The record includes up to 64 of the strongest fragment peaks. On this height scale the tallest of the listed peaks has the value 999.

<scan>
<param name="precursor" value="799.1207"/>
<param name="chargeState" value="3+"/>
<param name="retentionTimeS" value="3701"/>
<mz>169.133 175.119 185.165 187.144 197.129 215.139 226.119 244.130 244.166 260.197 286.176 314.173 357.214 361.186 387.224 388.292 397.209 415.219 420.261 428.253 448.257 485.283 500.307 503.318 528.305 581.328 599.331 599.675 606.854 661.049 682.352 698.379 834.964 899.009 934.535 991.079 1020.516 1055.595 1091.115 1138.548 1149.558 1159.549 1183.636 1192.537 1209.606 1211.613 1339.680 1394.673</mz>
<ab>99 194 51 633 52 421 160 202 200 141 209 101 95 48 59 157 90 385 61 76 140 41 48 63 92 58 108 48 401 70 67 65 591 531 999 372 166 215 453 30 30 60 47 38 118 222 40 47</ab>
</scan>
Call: TLAEIAKVELDNMPLRGKQLR
Reliability: 90%
Modifications: none
Calculated monoisotopic mass: 2394.3417 Da
Share of listed intensity explained: 71%
Backbone bonds with an ion: 8 of 20
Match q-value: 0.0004
Protein match: Non-POU domain-containing octamer-binding protein (Nono, Q99K48)
Precursor neutral mass: 2394.340 Da
Stretches of unproven order: T1-L2, V8-D11, N12-L20
Ion assignments: [(175.119, "y1"), (187.144, "a2"), (197.129, "b2-H2O"), (215.139, "b2"), (286.176, "b3"), (314.173, "internal-LAE"), (357.214, "internal-KVE"), (387.224, "a4"), (397.209, "b4-H2O"), (415.219, "b4"), (428.253, "internal-AKVE"), (500.307, "a5"), (528.305, "b5"), (581.328, "b6-H2O"), (606.854, "y10^2"), (834.964, "y14^2"), (899.009, "y15^2"), (934.535, "y16^2"), (991.079, "y17^2"), (1055.595, "y18^2"), (1091.115, "y19^2")]

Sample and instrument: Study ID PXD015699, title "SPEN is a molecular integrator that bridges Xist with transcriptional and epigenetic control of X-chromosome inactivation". The sample material stems from Mus musculus. The sample: material: nuclear extract; extract: GFP-trap immunoprecipitate. The protease used was trypsin. Fragmentation by HCD; spectra measured on Q Exactive HF-X.